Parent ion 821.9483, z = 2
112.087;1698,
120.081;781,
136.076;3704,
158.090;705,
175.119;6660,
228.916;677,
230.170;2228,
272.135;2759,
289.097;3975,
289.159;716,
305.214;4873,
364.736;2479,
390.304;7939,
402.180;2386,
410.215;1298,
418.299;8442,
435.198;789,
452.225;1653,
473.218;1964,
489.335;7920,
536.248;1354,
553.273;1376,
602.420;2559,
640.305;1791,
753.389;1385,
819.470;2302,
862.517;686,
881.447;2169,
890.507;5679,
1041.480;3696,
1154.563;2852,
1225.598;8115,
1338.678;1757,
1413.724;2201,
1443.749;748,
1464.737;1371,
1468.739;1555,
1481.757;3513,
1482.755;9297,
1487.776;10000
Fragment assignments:
- y1+, 175.119
- y2+, 289.159
- y3+, 452.225
- y4+, 553.273
- y5+, 640.305
- y6+, 753.389
- y8+, 881.447
- y9+, 1041.480
- y10+, 1154.563
- y11+, 1225.598
- b1+, 418.299
- b2+, 489.335
- b3+, 602.420
- b5+, 819.470
- b6+, 890.507
- y1-NH3+, 158.090
- y2-NH3+, 272.135
- y3-NH3+, 435.198
- y4-NH3+, 536.248
- a1+, 390.304
- a6+, 862.517
- int C[+57.0215]GA, 289.097
- int AIC[+57.0215]G, 402.180
- immonium R-NH3, 112.087
- immonium Y, 136.076
- whole tag, 305.214
First choice: [+304.2071]-IAIC[+57.0215]GAISTYNR
Posterior probability: 99%
Competing matches: n/a
PTMs: a TMTpro tag on the N-terminus and carbamidomethylation on C4
Formula: C65[13C]7H120N18[15N]2O21S
Error: -0.8 ppm
Explained intensity: 69%
Bonds covered: 11 of 11
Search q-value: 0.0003
Species: Homo sapiens
Observed mass: 1641.882 Da
Order not fixed by the main ion series: none

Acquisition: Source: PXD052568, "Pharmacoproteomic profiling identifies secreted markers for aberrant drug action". Species: Homo sapiens. Sample details: strain: HepaRG. The protease used was trypsin.